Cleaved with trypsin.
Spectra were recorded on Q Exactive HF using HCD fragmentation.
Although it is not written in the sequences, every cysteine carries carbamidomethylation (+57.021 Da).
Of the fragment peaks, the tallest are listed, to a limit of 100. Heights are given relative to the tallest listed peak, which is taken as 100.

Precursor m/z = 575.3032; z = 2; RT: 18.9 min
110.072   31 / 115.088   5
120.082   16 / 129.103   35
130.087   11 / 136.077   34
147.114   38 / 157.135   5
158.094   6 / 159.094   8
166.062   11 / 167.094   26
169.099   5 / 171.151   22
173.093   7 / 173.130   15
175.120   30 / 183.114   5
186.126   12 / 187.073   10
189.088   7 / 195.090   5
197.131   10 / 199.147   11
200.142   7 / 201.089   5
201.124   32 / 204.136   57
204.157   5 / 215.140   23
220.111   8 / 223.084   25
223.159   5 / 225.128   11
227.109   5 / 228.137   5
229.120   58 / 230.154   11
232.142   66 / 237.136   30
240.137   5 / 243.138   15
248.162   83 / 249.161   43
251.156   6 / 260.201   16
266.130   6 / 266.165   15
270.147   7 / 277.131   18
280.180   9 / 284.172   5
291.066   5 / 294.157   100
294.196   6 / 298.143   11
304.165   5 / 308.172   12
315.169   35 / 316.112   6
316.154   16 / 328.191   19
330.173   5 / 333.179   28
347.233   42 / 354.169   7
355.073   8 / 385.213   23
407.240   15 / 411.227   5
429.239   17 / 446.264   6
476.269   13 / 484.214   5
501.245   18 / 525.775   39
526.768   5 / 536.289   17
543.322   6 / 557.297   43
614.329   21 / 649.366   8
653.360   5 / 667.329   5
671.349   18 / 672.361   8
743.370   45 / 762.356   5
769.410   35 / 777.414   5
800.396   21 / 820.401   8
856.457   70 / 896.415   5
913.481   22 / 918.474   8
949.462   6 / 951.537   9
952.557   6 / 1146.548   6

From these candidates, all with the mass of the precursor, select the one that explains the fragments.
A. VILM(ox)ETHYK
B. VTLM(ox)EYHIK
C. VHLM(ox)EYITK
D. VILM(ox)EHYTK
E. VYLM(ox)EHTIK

Option C.

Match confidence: 99%
Marked peaks: y1 = 147.114, y2 = 248.162, y5 = 653.360, y6 = 800.396, y7 = 913.481, y8 2+ = 525.775, b2 = 237.136, y1-H2O = 129.103, y1-NH3 = 130.087, y2-H2O = 230.154, Imm-H = 110.072, Imm-Y = 136.077